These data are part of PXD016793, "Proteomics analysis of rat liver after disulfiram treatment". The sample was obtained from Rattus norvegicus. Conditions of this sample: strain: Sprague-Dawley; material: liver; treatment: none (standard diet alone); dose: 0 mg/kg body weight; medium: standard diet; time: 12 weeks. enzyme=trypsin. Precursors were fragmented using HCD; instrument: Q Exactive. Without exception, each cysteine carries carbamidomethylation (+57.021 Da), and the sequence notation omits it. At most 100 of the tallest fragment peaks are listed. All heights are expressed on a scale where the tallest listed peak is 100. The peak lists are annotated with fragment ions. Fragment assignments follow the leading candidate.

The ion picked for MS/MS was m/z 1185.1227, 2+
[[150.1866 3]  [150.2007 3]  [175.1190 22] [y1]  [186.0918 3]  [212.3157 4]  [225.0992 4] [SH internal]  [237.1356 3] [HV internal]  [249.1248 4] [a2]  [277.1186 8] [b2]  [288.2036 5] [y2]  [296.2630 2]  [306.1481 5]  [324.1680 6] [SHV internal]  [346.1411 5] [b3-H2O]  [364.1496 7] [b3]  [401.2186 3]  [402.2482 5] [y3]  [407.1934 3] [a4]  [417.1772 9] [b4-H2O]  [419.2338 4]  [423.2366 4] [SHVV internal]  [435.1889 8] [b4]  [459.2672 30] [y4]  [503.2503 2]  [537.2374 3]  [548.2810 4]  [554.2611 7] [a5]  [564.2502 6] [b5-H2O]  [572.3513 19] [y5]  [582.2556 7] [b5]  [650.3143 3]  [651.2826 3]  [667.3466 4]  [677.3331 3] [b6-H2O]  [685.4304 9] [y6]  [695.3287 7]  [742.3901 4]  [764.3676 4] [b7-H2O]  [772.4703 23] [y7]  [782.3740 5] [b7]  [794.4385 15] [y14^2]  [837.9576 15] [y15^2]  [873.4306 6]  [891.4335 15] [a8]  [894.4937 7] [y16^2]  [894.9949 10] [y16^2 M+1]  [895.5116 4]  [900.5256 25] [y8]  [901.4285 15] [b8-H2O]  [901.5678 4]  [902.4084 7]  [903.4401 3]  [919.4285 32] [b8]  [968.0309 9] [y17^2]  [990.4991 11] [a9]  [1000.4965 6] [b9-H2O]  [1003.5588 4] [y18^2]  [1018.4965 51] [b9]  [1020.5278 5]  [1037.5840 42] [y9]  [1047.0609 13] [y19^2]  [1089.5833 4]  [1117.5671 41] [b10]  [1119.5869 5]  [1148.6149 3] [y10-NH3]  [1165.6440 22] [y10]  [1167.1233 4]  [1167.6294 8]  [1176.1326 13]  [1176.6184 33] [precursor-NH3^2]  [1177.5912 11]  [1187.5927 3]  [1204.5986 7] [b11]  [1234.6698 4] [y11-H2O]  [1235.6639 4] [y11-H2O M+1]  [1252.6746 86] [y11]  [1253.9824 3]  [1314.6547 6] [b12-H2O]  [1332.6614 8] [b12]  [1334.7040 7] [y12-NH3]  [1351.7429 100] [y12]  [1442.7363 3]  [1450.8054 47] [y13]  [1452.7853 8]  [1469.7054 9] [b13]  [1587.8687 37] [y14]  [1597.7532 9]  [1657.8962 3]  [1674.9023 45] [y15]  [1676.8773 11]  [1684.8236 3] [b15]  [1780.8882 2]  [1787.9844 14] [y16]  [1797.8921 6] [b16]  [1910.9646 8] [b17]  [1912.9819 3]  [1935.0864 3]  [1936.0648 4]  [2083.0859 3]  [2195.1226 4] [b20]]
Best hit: FESAFLSHVVSQHQSLLGNIR
Match probability: 99%
Elemental formula: C106H165N31O31
Precursor mass error: +0.9 ppm
Matched intensity: 84%
Cleavages seen: 19 of 20
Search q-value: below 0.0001